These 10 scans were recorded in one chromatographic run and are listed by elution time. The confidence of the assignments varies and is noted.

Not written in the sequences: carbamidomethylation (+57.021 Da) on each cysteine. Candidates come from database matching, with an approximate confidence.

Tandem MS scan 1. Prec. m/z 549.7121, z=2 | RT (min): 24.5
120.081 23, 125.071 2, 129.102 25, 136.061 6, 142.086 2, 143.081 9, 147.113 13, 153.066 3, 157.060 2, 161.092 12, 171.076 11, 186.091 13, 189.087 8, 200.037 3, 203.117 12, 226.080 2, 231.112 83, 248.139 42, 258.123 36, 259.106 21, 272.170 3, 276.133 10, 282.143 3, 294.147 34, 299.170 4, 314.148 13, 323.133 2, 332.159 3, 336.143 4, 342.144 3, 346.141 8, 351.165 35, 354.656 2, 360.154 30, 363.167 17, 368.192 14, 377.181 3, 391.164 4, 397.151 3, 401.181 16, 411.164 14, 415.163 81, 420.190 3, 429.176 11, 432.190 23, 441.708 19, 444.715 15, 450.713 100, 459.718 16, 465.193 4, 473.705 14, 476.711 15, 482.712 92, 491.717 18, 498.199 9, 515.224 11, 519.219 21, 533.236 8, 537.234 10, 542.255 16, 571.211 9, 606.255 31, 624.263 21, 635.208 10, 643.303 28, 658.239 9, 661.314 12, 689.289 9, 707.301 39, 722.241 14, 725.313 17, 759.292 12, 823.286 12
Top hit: QFTSSSS(+79.97)M(+15.99)K (80%) / QFTSS(+79.97)SSM(+15.99)K (10%) / QFTSSS(+79.97)SM(+15.99)K (5%)
Precursor neutral mass: 1097.410 Da
Fragment matches under the best match:
imm. F	120.081
y1-H2O+	129.102
y1+	147.113
a2+	248.139
b2-H2O+	258.123
b2-NH3+	259.106
b2+	276.133
y2+	294.147
b3-NH3+	360.154
y3-H3PO4+	363.167
b3+	377.181
b5-H2O+	533.236
y5-H3PO4+	537.234
y5-CH4SO+	571.211
y6-H3PO4+	624.263
y5+	635.208
y6-CH4SO+	658.239
b7-H3PO4+	707.301
y6+	722.241
y7-H3PO4+	725.313
y7-CH4SO+	759.292
y7+	823.286

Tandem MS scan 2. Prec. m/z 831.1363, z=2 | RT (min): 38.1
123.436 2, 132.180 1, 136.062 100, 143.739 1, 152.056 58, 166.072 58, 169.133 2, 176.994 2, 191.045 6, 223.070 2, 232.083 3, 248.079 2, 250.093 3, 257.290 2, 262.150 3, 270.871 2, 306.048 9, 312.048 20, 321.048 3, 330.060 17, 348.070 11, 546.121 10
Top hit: no peptide assigned
Precursor neutral mass: 1660.258 Da

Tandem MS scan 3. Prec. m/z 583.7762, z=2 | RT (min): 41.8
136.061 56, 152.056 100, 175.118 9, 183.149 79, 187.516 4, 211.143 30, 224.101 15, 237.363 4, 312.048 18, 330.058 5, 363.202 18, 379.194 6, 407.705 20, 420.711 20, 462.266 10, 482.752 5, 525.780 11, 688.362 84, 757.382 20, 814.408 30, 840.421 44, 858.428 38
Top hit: none found
Precursor neutral mass: 1165.538 Da

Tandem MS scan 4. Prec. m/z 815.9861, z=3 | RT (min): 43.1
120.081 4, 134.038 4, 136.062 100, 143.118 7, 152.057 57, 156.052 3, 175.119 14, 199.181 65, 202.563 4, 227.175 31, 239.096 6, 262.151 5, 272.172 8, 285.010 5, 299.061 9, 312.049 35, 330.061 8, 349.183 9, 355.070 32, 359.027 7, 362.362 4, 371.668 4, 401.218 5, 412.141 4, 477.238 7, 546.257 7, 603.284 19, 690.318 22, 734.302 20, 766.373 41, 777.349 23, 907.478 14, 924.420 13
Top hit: no peptide assigned
Precursor neutral mass: 2444.936 Da

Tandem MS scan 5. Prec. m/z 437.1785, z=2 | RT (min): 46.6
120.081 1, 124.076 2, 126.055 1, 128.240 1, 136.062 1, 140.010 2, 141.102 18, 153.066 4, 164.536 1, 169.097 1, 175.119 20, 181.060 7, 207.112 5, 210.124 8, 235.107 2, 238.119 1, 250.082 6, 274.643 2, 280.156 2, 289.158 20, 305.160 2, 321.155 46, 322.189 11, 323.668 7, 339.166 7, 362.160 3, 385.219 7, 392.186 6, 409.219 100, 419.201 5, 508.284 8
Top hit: (-17.03)-QS(+79.97)SVSFR (55%) / (-17.03)-QSS(+79.97)VSFR (45%)
Protein match: Keratin, type II cytoskeletal 5 (KRT5, P13647)
Precursor neutral mass: 872.342 Da
Fragment matches under the best match:
imm. F	120.081
y1+	175.119
b2-H3PO4+	181.060
int(SF-CO)	207.112
int(SF)	235.107
y5-H2O++	289.158
y2-NH3+	305.160
y2+	322.189
y3-NH3+	392.186
y3+	409.219
y4+	508.284

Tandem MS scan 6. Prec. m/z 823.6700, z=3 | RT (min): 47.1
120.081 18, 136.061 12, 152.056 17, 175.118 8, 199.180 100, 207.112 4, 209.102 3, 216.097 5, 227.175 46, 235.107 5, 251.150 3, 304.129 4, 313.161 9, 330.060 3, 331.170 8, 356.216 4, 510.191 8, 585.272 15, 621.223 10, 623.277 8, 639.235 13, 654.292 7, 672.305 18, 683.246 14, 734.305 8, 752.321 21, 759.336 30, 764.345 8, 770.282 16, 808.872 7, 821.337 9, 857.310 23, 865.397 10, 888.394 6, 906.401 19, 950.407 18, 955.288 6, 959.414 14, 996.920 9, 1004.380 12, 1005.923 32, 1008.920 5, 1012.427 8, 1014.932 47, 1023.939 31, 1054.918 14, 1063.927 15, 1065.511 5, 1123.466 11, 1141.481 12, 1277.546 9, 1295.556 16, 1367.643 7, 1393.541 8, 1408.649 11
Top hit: LLEGEDAHLSSSQFSSGS(+79.97)QSS(+79.97)R (50%) / LLEGEDAHLSSSQFSSGS(+79.97)QS(+79.97)SR (40%)
Protein match: Keratin, type I cytoskeletal 14 (KRT14, P02533)
Precursor neutral mass: 2467.988 Da
Fragment matches under the best match:
imm. F	120.081
y1+	175.118
a2+	199.180
b2+	227.175
y3-H3PO4+	331.170
b3+	356.216
y6-H3PO4+	683.246
y7-H3PO4+	770.282
y8-H3PO4+	857.310
b8+	865.397
y8+	955.288
y9-H3PO4+	1004.380
b10+	1065.511
b13+	1367.643
y13-H3PO4+	1393.541

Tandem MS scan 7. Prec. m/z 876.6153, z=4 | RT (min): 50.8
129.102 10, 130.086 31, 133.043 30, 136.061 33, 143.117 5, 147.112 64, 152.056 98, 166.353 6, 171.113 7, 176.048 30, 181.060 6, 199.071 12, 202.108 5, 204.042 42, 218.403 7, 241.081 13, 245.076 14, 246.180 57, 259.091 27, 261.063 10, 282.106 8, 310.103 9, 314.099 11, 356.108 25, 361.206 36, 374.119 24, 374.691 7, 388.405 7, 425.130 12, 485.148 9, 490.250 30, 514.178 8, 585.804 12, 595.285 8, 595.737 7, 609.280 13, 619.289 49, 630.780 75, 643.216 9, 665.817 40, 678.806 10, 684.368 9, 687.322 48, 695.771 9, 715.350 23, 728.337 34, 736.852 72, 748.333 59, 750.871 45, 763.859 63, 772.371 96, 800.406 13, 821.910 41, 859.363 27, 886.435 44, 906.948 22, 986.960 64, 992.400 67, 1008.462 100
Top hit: unassigned
Precursor neutral mass: 3502.432 Da

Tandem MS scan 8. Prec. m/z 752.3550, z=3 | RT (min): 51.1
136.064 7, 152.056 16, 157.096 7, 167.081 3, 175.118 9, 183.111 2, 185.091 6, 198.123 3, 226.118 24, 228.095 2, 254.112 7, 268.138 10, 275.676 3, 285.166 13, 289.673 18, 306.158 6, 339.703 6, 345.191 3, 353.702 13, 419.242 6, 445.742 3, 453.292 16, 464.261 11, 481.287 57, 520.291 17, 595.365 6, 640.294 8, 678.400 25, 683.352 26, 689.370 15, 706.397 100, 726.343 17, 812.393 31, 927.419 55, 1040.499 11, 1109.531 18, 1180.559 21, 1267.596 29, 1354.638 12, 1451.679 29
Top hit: QRPVPQPSSAS(+79.97)LDEYTLMR (85%) / QRPVPQPSS(+79.97)ASLDEYTLMR (10%)
PTMs: phosphorylation on S11
Calculated mass: 2254.0453 Da
Precursor mass error: -1.0 ppm
Explained intensity: 92%
Cleavages seen: 13 of 18
Protein match: Insulin receptor substrate 2 (IRS2, Q9Y4H2)
Precursor neutral mass: 2254.043 Da
Fragment matches under the best match:
int(PS-CO)	157.096
int(PS-H2O)	167.081
y1+	175.118
int(PS)	185.091
int(PQ-CO)	198.123
int(PQ)	226.118
b2-NH3+	268.138
b2+	285.166
b5++	289.673
y2+	306.158
b6-NH3++	345.191
b6++	353.702
y3+	419.242
b8++	445.742
a4+	453.292
b4-NH3+	464.261
b4+	481.287
y4+	520.291
a6+	678.400
y5+	683.352
b6-NH3+	689.370
b6+	706.397
y13-H3PO4++	726.343
y6+	812.393
y7+	927.419
y8+	1040.499
y9-H3PO4+	1109.531
y10-H3PO4+	1180.559
y11-H3PO4+	1267.596
y12-H3PO4+	1354.638
y13-H3PO4+	1451.679

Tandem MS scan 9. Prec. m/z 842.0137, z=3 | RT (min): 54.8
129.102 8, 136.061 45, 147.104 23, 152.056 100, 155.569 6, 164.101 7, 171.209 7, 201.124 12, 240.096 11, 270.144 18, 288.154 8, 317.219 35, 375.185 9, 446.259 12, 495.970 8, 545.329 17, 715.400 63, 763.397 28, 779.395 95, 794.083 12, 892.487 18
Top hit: SSLSNCNSDS(+79.97)EQENISM(+15.99)VEGLK (40%) / SSLSNCNS(+79.97)DSEQENISM(+15.99)VEGLK (40%)
Precursor neutral mass: 2523.019 Da
Fragment matches under the best match:
y1-H2O+	129.102
b3-H2O+	270.144
b3+	288.154
y3+	317.219
b4+	375.185
y4+	446.259
y5+	545.329
y7-CH4SO+	715.400
y7+	779.395
y8+	892.487

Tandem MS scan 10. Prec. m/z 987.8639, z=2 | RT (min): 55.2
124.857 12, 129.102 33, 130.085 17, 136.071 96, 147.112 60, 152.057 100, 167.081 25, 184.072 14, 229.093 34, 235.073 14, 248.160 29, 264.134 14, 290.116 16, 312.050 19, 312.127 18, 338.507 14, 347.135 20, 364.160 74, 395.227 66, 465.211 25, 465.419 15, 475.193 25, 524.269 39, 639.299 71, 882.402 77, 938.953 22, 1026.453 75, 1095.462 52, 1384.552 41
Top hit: unknown
Precursor neutral mass: 1973.713 Da

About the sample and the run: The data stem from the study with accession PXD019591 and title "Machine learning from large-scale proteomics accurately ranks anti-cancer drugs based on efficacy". This sample is of Homo sapiens origin. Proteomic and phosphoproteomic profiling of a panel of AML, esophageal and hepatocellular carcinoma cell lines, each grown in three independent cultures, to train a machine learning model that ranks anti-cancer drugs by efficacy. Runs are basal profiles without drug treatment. Sample details: material: cancer cell line. For digestion, trypsin was used. Mass spectrometer: Q Exactive Plus.